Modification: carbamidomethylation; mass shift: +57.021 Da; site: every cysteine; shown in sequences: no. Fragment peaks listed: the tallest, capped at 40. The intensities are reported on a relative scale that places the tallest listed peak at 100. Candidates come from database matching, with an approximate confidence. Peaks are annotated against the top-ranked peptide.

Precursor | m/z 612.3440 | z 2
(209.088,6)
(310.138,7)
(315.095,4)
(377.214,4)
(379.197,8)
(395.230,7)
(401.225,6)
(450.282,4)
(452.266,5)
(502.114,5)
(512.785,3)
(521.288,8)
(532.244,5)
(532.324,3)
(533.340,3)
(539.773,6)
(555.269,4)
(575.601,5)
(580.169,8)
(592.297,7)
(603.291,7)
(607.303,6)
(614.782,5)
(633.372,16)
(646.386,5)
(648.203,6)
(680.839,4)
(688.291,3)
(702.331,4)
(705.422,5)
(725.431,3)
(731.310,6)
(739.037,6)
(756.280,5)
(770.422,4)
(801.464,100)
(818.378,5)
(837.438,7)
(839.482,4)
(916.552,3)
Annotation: 532.324 [y4] | 633.372 [y5 +T] | 801.464 [y7 +PA] | 310.138 [b3 +(pyro)-QPT]
Peptide matches: {"(pyro)-QPTLPATMLIR": "high"}
PTMs: cyclisation to pyroglutamate on the N-terminus
Elemental formula: C55H94N14O15S
Calculated monoisotopic mass: 1222.6744 Da
Mass error: -0.8 ppm
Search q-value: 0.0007
From protein: Nuclear pore complex protein Nup50 (Nup50, Q9JIH2)
Organism: Mus musculus
Stretches of unproven order: Q1-T3, P5-A6, M8-R11

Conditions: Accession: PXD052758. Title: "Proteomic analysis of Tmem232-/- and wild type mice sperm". The specimen is from Mus musculus. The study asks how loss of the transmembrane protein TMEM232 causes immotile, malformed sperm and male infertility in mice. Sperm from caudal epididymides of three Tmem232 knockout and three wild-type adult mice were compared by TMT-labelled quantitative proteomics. The digesting enzyme was trypsin. What were the spectra measured on? timsTOF Pro. Fragments with a clear isotope pattern were recalculated as singly charged ions.